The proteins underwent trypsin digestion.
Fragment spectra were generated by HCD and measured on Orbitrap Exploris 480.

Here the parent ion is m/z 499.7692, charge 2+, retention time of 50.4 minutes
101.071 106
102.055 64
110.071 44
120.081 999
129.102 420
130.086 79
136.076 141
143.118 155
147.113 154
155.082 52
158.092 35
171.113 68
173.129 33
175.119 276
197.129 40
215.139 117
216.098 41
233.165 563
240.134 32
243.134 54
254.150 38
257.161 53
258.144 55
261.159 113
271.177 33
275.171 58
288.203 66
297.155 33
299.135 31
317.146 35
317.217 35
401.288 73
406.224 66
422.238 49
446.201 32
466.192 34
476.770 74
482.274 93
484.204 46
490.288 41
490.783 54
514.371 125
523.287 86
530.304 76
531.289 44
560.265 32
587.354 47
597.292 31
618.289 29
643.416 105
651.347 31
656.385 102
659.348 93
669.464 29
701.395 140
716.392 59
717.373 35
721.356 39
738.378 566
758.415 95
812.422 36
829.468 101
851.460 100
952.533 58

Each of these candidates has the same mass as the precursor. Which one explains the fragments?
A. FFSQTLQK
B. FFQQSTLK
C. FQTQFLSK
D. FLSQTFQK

Option D. How many b and y ions does each candidate match? 3 for A, 2 for B, 2 for C and 8 for D.

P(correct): 99%
Peak identities: 147.113 is y1, 275.171 is y2, 422.238 is y3, 523.287 is y4, 651.347 is y5, 738.378 is y6, 851.460 is y7, 261.159 is b2, 129.102 is y1-H2O, 130.086 is y1-NH3, 257.161 is y2-H2O, 258.144 is y2-NH3, 721.356 is y6-NH3, 233.165 is a2, 216.098 is SQ internal, 299.135 is SQT-H2O internal, 317.146 is SQT internal, 101.071 is Q immonium, 120.081 is F immonium